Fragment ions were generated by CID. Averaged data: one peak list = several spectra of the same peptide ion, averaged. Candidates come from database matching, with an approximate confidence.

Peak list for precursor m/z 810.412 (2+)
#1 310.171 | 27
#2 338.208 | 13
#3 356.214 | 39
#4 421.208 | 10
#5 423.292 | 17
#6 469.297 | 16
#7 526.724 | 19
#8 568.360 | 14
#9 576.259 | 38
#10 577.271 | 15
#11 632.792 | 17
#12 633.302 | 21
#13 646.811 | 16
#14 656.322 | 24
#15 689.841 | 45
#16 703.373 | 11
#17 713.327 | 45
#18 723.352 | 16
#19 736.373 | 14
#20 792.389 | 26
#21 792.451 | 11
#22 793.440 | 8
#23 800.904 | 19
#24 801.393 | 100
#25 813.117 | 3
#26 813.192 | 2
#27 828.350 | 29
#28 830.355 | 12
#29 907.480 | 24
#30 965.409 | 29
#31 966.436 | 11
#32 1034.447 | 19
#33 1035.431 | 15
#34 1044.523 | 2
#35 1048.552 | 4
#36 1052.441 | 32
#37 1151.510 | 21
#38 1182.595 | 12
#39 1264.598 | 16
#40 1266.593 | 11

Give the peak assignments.
y2 (310.171), b3-H2O (338.208), b3 (356.214), y3-H2O (421.208), b4 (469.297), y8^2 (526.724), b5 (568.360), y10^2 (632.792), y10^2+i (633.302), b11-H2O^2 (646.811), y5 (713.327), b7 (792.451), precursor-H2O^2 (801.393), y6 (828.350), b8 (907.480), y7 (965.409), y8-H2O (1034.447), y8-NH3 (1035.431), b9 (1044.523), y8 (1052.441), y9 (1151.510), y10 (1264.598)

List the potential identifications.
{"ELLLVSHN(deam)HHEYK": "99%"}

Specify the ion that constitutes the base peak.
You are looking at precursor-H2O^2 at m/z 801.393, which corresponds to the whole peptide after loss of water.

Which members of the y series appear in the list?
y2, y5, y6, y7, y8, y9 and y10.

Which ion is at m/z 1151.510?
m/z 1151.510 is due to y9, that is, the last 9 residues (VSHNHHEYK), charge 1+.

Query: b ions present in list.
b3, b4, b5, b7, b8 and b9.